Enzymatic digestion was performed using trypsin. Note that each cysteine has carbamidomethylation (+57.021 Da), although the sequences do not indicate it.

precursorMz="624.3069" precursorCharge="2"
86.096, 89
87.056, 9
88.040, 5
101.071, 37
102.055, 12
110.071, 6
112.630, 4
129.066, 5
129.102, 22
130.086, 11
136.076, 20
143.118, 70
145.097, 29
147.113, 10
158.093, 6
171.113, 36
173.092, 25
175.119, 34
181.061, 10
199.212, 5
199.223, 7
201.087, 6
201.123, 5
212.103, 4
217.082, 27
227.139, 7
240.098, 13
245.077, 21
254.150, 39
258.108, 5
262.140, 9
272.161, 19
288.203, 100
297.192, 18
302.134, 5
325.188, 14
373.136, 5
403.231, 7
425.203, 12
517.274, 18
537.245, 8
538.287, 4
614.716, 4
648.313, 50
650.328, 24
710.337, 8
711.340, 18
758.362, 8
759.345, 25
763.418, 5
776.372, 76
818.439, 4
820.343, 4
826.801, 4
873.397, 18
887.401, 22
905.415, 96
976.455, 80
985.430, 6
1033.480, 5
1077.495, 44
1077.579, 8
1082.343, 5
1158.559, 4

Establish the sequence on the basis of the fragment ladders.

Precursor neutral mass is 1246.599 Da (m/z 624.3069, charge state 2+).

From the C-terminus, the y series, with water plus one proton (19.018) as its origin:
y1 175.119: +156.101 = R
y2 288.203: +113.084 = L/I
y3 403.231: +115.028 = D
y4 517.274: +114.043 = N
y5 648.313: +131.039 = M
y6 776.372: +128.059 = Q
y7 905.415: +129.043 = E
y8 976.455: +71.040 = A
y9 1077.495: +101.040 = T
Taking the last y ion from MH+ leaves 170.11 = maybe A + V, or G + L/I; order not shown

Reading the b ions from the N-terminus, with a proton (1.007) as the start:
b2 171.113: +170.106 = maybe A + V, or G + L/I; order not shown
b3 272.161: +101.048 = T

So far the sequence reads <170.106>TAEQMNDLR, with masses in place of the unread parts. Leu and Ile weigh the same, so both are written L.

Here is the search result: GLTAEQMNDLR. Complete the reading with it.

Gap 170.106 -> GL (170.106)
Whole peptide: calculated 1246.598 Da, measured 1246.599.

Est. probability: 0.99
Assignments: 86.096 is immonium L/I | 87.056 is immonium N | 88.040 is immonium D | 101.071 is immonium Q | 102.055 is immonium E | 143.118 is a2 | 145.097 is int(TA-CO) | 158.093 is y1-NH3 | 171.113 is b2 | 173.092 is int(TA) | 175.119 is y1 | 201.087 is int(AE) | 240.098 is int(EQ-H2O) | 254.150 is b3-H2O | 258.108 is int(EQ) | 272.161 is b3 | 288.203 is y2 | 302.134 is int(TAE) | 325.188 is b4-H2O | 403.231 is y3 | 517.274 is y4 | 648.313 is y5 | 758.362 is y6-H2O | 759.345 is y6-NH3 | 776.372 is y6 | 887.401 is y7-H2O | 905.415 is y7 | 976.455 is y8 | 1077.495 is y9